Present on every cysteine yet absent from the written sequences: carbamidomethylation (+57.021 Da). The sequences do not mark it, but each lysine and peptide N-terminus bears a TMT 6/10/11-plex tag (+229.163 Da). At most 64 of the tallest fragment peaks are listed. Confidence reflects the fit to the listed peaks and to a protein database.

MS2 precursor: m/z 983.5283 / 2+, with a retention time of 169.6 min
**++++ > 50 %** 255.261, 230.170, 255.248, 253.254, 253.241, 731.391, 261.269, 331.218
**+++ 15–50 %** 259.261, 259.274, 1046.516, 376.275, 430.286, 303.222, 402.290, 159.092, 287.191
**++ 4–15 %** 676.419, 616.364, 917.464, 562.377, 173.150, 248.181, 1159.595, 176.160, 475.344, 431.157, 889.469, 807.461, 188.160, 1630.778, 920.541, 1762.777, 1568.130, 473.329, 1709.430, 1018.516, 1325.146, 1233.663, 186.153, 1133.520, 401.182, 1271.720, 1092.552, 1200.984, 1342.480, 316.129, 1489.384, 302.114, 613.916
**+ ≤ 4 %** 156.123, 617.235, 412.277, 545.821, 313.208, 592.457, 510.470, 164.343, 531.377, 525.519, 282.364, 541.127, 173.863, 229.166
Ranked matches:
  TVWDWELMNSVK | near certain
Mods: only the fixed ones
Mass error: -0.8 ppm
Intensity explained: 42%
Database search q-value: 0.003
Residues the ladder does not order: none
Assigned peaks:
mz,ion
230.170,cleaved tag
731.391,b_4
331.218,b_1
1046.516,b_6
376.275,y_1
430.286,b_2
303.222,a_1
402.290,a_2
159.092,Imm-W
676.419,y_4
616.364,b_3
917.464,b_5
562.377,y_3
1159.595,b_7
475.344,y_2
431.157,int(DWE)
807.461,y_5
920.541,y_6
1018.516,a_6
401.182,int(VWD)
617.235,int(WDWE)
412.277,b_2-H2O

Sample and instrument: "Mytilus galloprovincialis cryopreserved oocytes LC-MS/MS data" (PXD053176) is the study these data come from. In terms of species, the sample is from Mytilus galloprovincialis. Sample conditions: material: oocytes; multiplexed conditions: seawater control, DMSO 1.5 M, ethylene glycol 1.5 M, each cryoprotectant with flash freezing or monitored slow freezing; fraction: 7. Digest: trypsin. Recorded on LTQ Orbitrap Elite.